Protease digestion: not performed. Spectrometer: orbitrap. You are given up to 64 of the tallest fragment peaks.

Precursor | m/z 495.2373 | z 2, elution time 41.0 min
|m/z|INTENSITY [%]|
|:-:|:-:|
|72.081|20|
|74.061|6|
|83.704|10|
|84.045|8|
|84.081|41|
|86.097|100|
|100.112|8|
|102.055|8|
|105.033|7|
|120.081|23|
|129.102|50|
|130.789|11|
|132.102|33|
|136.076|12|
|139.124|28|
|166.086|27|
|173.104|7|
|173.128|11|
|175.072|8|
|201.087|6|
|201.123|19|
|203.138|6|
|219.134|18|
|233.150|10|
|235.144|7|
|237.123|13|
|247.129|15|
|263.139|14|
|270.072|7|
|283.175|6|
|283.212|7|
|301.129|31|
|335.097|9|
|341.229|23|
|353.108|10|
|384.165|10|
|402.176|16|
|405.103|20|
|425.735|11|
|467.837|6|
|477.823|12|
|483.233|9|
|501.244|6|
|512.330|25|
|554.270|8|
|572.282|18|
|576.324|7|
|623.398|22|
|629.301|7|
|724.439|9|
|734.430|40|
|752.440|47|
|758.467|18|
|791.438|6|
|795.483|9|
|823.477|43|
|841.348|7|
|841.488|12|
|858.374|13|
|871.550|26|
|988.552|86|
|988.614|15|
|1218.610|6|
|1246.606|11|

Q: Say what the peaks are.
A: immonium V = 72.081 | immonium T = 74.061 | immonium L/I = 86.097 | y1 = 132.102 | immonium Y = 136.076 | y2 = 247.129 | b2 = 301.129 | b3-H2O = 384.165 | b3 = 402.176 | b4-H2O = 483.233 | b4 = 501.244 | b5-H2O = 554.270 | b5 = 572.282 | b6 = 629.301 | b8-NH3 = 841.348 | b8 = 858.374

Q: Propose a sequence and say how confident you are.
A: YHTVAGNDI
Reliability: high, 99%
Alternative assignments: none close

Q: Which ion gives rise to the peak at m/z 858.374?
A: It is b8 at m/z 858.374: the first 8 residues (YHTVAGND), charge 1+.

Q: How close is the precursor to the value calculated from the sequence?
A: Expected m/z 495.2380; deviation -1.4 ppm.

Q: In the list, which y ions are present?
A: y1 and y2.

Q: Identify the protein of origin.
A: Phosphatidylinositol 4-kinase alpha (PI4KA, P42356), residues 528 to 536.